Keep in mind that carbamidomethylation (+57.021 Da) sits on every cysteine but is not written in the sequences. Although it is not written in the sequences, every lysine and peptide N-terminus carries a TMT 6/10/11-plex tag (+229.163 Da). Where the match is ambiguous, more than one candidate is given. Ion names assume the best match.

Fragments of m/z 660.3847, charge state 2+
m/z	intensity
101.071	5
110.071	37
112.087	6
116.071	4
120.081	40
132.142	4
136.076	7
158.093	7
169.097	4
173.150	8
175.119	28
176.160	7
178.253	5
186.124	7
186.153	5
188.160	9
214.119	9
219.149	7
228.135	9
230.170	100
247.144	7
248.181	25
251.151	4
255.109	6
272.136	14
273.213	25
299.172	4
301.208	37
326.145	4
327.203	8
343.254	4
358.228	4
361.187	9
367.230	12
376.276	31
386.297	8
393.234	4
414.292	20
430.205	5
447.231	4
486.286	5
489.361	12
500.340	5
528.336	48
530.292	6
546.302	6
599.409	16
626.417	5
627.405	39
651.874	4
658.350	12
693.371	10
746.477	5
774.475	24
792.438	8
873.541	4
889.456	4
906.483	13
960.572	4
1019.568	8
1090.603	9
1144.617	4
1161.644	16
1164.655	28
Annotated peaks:
175.119 y1 +R
447.231 y4 +SAN
546.302 y5 +V
693.371 y6 +F
792.438 y7 +V
906.483 y8 +N
1019.568 y9 +I
301.208 b1 +A
414.292 b2 +I
528.336 b3 +N
627.405 b4 +V
774.475 b5 +F
873.541 b6 +V
960.572 b7 +S
158.093 y1-NH3
272.136 y2-NH3
430.205 y4-NH3
889.456 y8-NH3
273.213 a1
386.297 a2
500.340 a3
599.409 a4
746.477 a5
651.874 precursor-NH3(2+)
186.124 int NV-CO
214.119 int NV
219.149 int VF-CO
228.135 int IN
247.144 int VF
327.203 int INV
361.187 int NVF
112.087 R-NH3 immonium
120.081 F immonium
230.170 cleaved tag
Suggested sequence: AINVFVSANR
Estimated probability: 99%
Alternative assignments: none
Modified residues: only the fixed ones; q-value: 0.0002; Neutral mass: 1318.755 Da

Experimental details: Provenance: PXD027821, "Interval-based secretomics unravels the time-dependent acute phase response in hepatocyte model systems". The sample was obtained from Homo sapiens. Sample conditions: material: secretome (cell culture supernatant). The enzyme used for digestion was trypsin. Data acquired on Q Exactive.